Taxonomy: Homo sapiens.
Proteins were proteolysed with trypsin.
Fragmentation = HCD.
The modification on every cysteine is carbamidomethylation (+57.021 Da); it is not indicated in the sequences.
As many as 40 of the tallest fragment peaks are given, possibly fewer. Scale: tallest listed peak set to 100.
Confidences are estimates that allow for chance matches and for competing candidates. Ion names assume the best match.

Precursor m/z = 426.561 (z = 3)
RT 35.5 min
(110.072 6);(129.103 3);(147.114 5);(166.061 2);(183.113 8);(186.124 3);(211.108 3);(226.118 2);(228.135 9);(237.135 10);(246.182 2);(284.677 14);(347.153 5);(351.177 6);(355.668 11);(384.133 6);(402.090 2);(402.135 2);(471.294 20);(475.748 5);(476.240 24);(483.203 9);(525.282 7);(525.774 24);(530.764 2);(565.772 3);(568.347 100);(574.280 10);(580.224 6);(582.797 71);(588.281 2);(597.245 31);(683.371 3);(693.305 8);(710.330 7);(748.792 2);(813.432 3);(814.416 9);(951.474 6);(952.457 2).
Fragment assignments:
| m/z | ion |
|---|---|
| 110.072 | imm. H |
| 129.103 | y1-H2O |
| 147.114 | y1 |
| 211.108 | b2-NH3 |
| 226.118 | internal PQ |
| 228.135 | b2 |
| 237.135 | internal VH |
| 246.182 | y2 |
| 284.677 | y5++ |
| 347.153 | b6-NH3++ |
| 351.177 | internal NVH |
| 355.668 | b6++ |
| 384.133 | internal HMN[Deamidated] |
| 471.294 | y4 |
| 476.240 | y8++ |
| 483.203 | internal VHMN[Deamidated] |
| 525.774 | y9++ |
| 568.347 | y5 |
| 574.280 | y10-NH3++ |
| 582.797 | y10++ |
| 683.371 | y6 |
| 693.305 | b6-NH3 |
| 710.330 | b6 |
| 814.416 | y7 |
| 951.474 | y8 |
Interpretation: LNVHMN[Deamidated]PPQVK - almost certain, 99%
Elemental formula: C56H92N16O16S; Explained intensity: 82%